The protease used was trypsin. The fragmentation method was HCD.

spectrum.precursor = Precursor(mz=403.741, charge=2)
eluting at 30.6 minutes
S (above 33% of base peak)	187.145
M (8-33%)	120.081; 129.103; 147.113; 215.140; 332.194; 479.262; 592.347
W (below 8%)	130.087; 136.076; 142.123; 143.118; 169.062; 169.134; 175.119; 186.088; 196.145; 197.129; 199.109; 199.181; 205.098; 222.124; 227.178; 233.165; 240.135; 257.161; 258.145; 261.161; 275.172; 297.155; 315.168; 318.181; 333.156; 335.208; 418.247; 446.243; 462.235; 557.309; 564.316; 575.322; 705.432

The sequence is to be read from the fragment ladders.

Precursor (2+) at m/z 403.741: neutral mass 805.467 Da.

The y series goes from the C-terminus, and its starting value is water plus a proton (19.018):
y1 147.113: +128.095 = K
y2 275.172: +128.059 = Q
y3 332.194: +57.022 = G
y4 479.262: +147.068 = F
y5 592.347: +113.085 = L/I
y6 705.432: +113.085 = L/I
Spacing between the final y ion and MH+: 101.04 = T

TLLFGQK, calculated mass 805.470 Da, is the peptide that was matched. Note that the steps do not separate L from I.

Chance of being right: 99%
Marked peaks:
* 120.081 = imm. F
* 129.103 = y1-H2O
* 130.087 = y1-NH3
* 147.113 = y1
* 186.088 = internal-GQ
* 187.145 = a2
* 197.129 = b2-H2O
* 199.181 = internal-LL-CO
* 205.098 = internal-FG
* 215.140 = b2
* 227.178 = internal-LL
* 233.165 = internal-LF-CO
* 240.135 = y4^2
* 257.161 = y2-H2O
* 258.145 = y2-NH3
* 261.161 = internal-LF
* 275.172 = y2
* 315.168 = y3-NH3
* 318.181 = internal-LFG
* 332.194 = y3
* 333.156 = internal-FGQ
* 446.243 = internal-LFGQ
* 462.235 = y4-NH3
* 479.262 = y4
* 575.322 = y5-NH3
* 592.347 = y5
* 705.432 = y6